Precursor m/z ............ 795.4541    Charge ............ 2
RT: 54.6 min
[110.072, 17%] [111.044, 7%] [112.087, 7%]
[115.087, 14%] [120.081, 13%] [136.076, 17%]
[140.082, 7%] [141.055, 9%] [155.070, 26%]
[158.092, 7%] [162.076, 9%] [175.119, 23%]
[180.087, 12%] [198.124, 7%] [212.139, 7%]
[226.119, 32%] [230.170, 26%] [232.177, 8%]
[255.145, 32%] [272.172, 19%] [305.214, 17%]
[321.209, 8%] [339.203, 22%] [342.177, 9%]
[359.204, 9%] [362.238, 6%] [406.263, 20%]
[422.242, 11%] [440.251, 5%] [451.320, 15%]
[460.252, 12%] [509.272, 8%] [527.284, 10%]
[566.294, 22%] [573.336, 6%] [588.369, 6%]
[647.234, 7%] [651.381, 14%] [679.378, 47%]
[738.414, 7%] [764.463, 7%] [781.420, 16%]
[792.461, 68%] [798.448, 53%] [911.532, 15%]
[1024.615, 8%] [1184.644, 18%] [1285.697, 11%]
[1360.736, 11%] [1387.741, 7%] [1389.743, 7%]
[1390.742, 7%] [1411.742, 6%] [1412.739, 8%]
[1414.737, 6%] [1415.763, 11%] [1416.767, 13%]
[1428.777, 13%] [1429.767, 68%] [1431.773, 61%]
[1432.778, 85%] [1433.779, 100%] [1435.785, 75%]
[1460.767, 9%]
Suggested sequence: [+304.2071]-TC[+57.0215]LLPQLTSPR [99%]
Mods: a TMTpro tag on the N-terminus and carbamidomethylation on C2 | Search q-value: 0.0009 | Measured neutral mass: 1588.894 Da
Explained peaks: 175.119 y1; 272.172 y2; 359.204 y3; 460.252 y4; 573.336 y5; 798.448 y7; 911.532 y8; 1024.615 y9; 1184.644 y10; 406.263 b1; 566.294 b2; 679.378 b3; 792.461 b4; 158.092 y1-NH3; 255.145 y2-NH3; 342.177 y3-NH3; 781.420 y7-NH3; 651.381 a3; 764.463 a4; 339.203 internal LPQ; 440.251 internal PQLT; 527.284 internal PQLTS; 112.087 imm. R-NH3; 305.214 cleaved tag

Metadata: Organism of origin: Homo sapiens. Sample conditions: strain: PC3; fraction: 18. Proteins were subjected to digestion with trypsin. Fragmentation was carried out by HCD, with Q Exactive as the instrument.